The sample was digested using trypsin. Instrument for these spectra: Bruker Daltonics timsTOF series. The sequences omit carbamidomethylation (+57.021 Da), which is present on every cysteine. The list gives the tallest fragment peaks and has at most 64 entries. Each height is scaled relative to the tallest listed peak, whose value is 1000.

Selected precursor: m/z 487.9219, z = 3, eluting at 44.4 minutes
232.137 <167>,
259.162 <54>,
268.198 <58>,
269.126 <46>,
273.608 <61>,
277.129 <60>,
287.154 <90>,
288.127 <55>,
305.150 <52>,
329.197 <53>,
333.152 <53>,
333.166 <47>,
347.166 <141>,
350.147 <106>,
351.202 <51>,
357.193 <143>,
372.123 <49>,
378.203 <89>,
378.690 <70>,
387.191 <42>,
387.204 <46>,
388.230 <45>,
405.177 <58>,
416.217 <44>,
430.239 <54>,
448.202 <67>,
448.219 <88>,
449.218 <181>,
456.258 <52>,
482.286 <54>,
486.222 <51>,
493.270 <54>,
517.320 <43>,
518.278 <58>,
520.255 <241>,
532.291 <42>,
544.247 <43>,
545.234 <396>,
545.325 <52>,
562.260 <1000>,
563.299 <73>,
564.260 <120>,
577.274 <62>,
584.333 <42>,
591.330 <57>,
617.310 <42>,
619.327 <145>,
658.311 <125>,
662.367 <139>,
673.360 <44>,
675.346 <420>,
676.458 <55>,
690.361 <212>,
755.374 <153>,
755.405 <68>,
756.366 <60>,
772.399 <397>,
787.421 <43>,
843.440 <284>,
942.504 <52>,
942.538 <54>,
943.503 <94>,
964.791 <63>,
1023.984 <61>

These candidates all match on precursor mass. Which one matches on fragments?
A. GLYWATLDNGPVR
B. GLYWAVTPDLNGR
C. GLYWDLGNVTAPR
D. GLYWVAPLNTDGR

Candidate D, GLYWVAPLNTDGR. Matches among the b and y ions: 2 for A, 5 for B, 2 for C and 12 for D.

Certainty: 0.99
Peaks accounted for:
mz,ion
232.137,y2
347.166,y3
357.193,int. WVA
448.219,y4
449.218,int. YWV
520.255,b4
544.247,y5-H2O
545.234,y5-NH3
562.260,y5
591.330,a5
619.327,b5
658.311,y6-NH3
662.367,a6
675.346,y6
690.361,b6
755.374,y7-NH3
772.399,y7
787.421,b7
843.440,y8
942.504,y9